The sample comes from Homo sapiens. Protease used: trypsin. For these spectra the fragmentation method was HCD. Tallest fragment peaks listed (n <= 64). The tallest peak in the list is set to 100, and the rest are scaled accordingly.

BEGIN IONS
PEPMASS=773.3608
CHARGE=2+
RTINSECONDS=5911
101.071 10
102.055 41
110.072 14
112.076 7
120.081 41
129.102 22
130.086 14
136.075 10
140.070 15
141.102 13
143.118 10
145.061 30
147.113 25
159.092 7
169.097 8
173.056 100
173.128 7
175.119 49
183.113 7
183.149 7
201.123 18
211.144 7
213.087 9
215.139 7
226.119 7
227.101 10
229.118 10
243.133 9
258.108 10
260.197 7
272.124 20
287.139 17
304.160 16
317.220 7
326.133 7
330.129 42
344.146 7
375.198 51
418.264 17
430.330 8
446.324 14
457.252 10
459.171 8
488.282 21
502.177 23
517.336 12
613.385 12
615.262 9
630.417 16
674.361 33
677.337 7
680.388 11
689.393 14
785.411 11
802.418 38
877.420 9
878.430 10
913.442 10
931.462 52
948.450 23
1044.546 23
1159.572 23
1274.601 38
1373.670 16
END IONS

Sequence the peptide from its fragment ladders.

The precursor ion at m/z 773.3608 carries charge 2+, so its neutral mass is 1544.707 Da.

From the C-terminus, the y series, with water plus one proton (19.018) as its origin:
y1 175.119: +156.101 = R
y2 304.160: +129.041 = E
y3 375.198: +71.038 = A
y4 488.282: +113.084 = L/I
y5 674.361: +186.079 = W
y6 802.418: +128.057 = Q
y7 931.462: +129.044 = E
y8 1044.546: +113.084 = L/I
y9 1159.572: +115.026 = D
y10 1274.601: +115.029 = D
y11 1373.670: +99.069 = V
Beyond the last y ion, up to the whole peptide (MH+): 172.04 = tentatively D + G, order unknown

For the b series, read from the N-terminus and start from a proton (1.007):
b 173.056: +172.049 = tentatively D + G, order unknown
b 272.124: +99.068 = V
b 502.177: +230.053 = perhaps D + D
b 615.262: +113.085 = L/I

The steps fix {172.049}VDDLEQWLAER, where a mass stands for residues that they leave open. L is written for L/I.

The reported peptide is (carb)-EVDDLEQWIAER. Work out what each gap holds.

172.049 = (carb)-E (calculated 172.048)
Its calculated mass is 1544.711 Da, and the precursor gives 1544.707.

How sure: 99%
Interpreted peaks: 173.06 = b1; 931.46 = y7; 375.20 = y3; 175.12 = y1; 330.13 = VDD internal; 102.06 = Imm-E; 1274.60 = y10; 802.42 = y6; 674.36 = y5; 145.06 = a1; 502.18 = b4; 1044.55 = y8; 1159.57 = y9; 488.28 = y4; 272.12 = b2; 201.12 = DL-CO internal; 304.16 = y2; 1373.67 = y11; 101.07 = Imm-Q; 229.12 = DL internal; 258.11 = EQ internal; 243.13 = LE internal; 615.26 = b5; 159.09 = Imm-W; 344.15 = DDL internal; 215.14 = LE-CO internal